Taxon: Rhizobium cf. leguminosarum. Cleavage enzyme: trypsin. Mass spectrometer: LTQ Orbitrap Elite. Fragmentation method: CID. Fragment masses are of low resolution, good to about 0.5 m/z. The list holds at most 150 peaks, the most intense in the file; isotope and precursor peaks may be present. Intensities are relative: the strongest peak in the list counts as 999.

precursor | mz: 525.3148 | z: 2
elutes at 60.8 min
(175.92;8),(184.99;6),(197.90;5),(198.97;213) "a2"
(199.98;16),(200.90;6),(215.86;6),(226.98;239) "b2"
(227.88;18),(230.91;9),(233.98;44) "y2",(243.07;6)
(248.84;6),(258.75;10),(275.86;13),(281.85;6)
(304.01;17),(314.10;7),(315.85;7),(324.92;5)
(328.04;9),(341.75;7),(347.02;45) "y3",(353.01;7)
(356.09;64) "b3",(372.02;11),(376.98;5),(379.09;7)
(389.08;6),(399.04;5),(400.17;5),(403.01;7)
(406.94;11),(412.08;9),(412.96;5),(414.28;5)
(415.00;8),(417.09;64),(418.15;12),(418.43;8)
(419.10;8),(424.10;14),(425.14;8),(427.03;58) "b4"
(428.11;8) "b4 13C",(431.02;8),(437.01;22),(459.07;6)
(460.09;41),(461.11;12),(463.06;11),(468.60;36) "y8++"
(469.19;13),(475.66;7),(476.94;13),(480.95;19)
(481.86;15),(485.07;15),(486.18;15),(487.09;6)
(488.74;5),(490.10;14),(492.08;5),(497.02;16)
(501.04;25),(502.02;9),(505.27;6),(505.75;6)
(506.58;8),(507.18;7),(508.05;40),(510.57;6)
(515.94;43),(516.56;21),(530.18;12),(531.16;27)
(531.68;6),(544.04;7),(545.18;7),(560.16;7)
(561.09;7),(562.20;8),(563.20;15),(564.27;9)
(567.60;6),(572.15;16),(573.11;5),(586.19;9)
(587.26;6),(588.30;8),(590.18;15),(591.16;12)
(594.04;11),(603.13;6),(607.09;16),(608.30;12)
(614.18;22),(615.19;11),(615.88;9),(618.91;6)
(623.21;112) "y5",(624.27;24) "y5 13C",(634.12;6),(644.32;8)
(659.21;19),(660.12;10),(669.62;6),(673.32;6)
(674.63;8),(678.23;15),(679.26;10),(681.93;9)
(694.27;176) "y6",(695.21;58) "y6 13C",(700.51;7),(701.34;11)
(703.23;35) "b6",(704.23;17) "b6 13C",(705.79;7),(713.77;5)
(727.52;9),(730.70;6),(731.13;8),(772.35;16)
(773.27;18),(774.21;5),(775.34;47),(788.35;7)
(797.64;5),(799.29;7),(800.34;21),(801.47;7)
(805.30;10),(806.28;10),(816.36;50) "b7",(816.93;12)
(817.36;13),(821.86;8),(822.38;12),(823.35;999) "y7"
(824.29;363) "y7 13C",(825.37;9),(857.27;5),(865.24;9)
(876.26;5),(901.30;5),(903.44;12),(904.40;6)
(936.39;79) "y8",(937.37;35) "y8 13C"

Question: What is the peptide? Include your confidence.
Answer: ILEAYLISK
P(correct): 99%
Next best: none found

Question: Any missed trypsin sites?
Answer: Missed sites: 0.

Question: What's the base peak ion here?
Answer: Assignment for m/z 823.35: y7, i.e. the last 7 residues (EAYLISK), charge 1+.